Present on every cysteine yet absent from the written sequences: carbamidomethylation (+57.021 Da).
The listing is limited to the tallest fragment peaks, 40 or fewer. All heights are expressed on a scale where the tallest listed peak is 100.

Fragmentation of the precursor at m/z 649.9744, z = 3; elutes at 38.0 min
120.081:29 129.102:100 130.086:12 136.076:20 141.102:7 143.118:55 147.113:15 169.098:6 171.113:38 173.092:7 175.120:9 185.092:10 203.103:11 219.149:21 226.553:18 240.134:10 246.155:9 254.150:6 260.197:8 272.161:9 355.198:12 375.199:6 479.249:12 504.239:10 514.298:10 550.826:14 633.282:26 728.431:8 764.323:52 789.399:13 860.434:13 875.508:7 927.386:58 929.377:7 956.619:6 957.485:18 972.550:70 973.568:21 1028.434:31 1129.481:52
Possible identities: {"FVSCHATSTPAGDEVELK": 0.90}
Precursor mass error: -1.5 ppm | Share of listed intensity explained: 28% | Bonds covered: 5 of 17 | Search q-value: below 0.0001 | Species: Fervidobacterium pennivorans
Assignments:
F immonium	120.081
y1-H2O	129.102
y1-NH3	130.086
y1	147.113
a2	219.149
y2	260.197
y9^2+	479.249
y7	789.399
y8	860.434
y9	957.485

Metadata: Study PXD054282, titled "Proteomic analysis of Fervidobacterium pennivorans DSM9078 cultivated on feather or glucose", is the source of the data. Sample from Fervidobacterium pennivorans DSM 9078. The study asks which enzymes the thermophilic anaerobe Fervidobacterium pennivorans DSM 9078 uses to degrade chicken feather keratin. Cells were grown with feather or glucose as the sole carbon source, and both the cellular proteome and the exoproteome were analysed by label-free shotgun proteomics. The proteins had been digested by trypsin. The mass spectrometer was Orbitrap Exploris 480.